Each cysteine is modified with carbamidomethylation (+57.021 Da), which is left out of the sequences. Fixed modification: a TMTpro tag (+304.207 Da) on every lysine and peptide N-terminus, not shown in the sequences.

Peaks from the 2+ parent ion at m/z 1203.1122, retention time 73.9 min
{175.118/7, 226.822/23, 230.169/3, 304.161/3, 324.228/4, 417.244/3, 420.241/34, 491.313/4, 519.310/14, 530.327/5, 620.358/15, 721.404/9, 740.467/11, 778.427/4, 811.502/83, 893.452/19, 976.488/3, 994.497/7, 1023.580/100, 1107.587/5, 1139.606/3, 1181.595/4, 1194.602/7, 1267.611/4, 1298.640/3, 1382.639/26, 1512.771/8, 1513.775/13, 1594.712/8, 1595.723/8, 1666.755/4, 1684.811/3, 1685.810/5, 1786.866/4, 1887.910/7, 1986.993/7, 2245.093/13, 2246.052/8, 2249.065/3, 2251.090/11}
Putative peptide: DVTTGDTLCDPDAPIILER
Confidence in the match: 99%
Modifications: only the fixed ones | Chemical formula: C96[13C]7H170N24[15N]2O37S | Bonds covered: 16 of 18 | Order taken from the database: P11-D12, P14-I15
Assigned peaks:
mz,ion
175.118,y1
304.161,y2
417.244,y3
530.327,y4
740.467,y6
811.502,y7
1023.580,y9
1298.640,y11
1512.771,y13
1684.811,y15
420.241,b1
519.310,b2
620.358,b3
721.404,b4
778.427,b5
893.452,b6
994.497,b7
1107.587,b8
1267.611,b9
1382.639,b10
1594.712,b12
976.488,b7-H2O
491.313,a2
1194.602,precursor-NH3++
324.228,int PII
1513.775,y13 iso1
1595.723,b12 iso1
1685.810,y15 iso1

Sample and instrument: Protease used: trypsin. Which instrument? Orbitrap Fusion Lumos.